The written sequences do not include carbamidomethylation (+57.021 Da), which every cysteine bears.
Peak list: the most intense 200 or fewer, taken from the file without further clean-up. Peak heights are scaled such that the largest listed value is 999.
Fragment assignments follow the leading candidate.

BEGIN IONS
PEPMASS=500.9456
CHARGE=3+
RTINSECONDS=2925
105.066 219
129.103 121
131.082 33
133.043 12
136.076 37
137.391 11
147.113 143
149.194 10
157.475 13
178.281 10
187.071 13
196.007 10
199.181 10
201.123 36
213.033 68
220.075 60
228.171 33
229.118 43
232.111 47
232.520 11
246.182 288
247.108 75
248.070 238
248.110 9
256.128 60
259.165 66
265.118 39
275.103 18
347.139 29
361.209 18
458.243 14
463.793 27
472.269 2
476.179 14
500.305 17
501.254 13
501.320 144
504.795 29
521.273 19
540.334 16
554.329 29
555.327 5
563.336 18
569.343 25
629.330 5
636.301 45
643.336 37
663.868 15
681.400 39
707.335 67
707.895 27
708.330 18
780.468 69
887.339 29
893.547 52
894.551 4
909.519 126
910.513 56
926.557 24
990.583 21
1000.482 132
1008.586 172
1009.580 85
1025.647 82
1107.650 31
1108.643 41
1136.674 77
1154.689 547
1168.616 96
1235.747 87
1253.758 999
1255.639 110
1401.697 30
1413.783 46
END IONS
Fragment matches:
mz,ion
147.11,y1 +K
246.18,y2 +V
361.21,y3 +D
463.79,y8^2
1025.65,y9 +V
1154.69,y10 +E
1253.76,y11 +V
1413.78,y12 +C
248.07,b2 +SC
347.14,b3 +V
476.18,b4 +E
458.24,b8^2
1255.64,b11 +PKD
129.10,y1-H2O
228.17,y2-H2O
1136.67,y10-H2O
1235.75,y11-H2O
220.08,a2
201.12,int(VE-CO)
229.12,int(VE)
133.04,immonium C(cam)
Rank 1: SCVEVARLPKDVK
Est. probability: 0.99
Molecular formula: C64H113N19O20S; Matched intensity: 57%; Cleavages seen: 9 of 12; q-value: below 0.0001; Observed mass: 1499.815 Da; Stretches of unproven order: A6-L8, P9-K10

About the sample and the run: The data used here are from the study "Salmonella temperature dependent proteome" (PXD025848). The origin of the sample is Salmonella enterica subsp. enterica serovar Typhimurium str. 14028S. Conditions of this sample: strain: 14028s (NCTC 12023); genotype: wild type; material: whole cell lysate; treatment: growth temperature 20 °C; medium: LB medium. Digestion: trypsin. Mass spectrometer: Q Exactive.